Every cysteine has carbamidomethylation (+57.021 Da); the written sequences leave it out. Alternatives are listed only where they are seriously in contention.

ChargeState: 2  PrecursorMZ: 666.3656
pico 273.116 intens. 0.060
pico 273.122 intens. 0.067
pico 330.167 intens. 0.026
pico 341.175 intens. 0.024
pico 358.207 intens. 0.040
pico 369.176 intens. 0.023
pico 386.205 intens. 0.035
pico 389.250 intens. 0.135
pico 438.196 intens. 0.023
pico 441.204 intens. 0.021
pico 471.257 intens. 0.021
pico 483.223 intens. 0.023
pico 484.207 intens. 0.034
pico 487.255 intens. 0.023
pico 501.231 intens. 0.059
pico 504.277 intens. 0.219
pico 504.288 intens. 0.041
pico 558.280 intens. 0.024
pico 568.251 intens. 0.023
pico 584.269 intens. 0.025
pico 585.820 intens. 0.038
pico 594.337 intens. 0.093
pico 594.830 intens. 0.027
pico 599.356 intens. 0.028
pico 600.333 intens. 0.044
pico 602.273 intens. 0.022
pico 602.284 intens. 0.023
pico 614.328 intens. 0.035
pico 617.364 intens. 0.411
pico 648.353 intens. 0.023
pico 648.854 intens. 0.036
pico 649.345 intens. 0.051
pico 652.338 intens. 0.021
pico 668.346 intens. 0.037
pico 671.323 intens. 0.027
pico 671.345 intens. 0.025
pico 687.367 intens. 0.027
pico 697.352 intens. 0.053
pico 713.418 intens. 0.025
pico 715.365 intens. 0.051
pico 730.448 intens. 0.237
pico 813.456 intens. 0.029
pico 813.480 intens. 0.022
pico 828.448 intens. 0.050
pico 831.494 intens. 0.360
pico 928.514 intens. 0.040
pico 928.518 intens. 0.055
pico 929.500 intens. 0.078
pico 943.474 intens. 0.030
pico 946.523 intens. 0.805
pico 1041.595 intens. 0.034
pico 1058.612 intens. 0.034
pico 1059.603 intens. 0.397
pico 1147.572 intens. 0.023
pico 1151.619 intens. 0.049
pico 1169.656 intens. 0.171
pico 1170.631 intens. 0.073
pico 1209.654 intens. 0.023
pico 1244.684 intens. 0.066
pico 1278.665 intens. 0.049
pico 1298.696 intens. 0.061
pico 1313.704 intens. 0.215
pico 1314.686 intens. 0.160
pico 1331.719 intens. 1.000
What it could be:
1. SGQIN(+0.98)TIIDNKK, confident
Modified residues: deamidation on N5; Formula: C56H98N16O21; Monoisotopic mass: 1330.7092 Da; Backbone bonds with an ion: 9 of 11; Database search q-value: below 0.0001; Stretches of unproven order: N10-K12
Ions assigned: b3 273.122, IN(+0.98)T internal 330.167, a4 358.207, b4-NH3 369.176, b4 386.205, y3 389.250, IDNK internal 471.257, b5-H2O 483.223, b5-NH3 484.207, y4-NH3 487.255, b5 501.231, y4 504.277, b6-H2O 584.269, y10-NH3 2+ 585.820, y10 2+ 594.337, y5-H2O 599.356, y5-NH3 600.333, b6 602.273, y11-NH3 2+ 614.328, y5 617.364, a7 687.367, b7-H2O 697.352, y6-NH3 713.418, b7 715.365, y6 730.448, y7-H2O 813.480, b8 828.448, y7 831.494, y8-H2O 928.514, y8-NH3 929.500, b9 943.474, y8 946.523, y9-H2O 1041.595, y9 1059.603, y10-H2O 1169.656, y10-NH3 1170.631, y11 1244.684, precursor 1331.719

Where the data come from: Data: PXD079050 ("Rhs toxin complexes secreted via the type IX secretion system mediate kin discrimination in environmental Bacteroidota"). The sample was obtained from Chryseobacterium nematophagum. Conditions of this sample: material: culture supernatant (secreted proteins); genotype: wild type; time: overnight culture; extract: TCA precipitation. Digestion was done with trypsin. Recorded on timsTOF HT.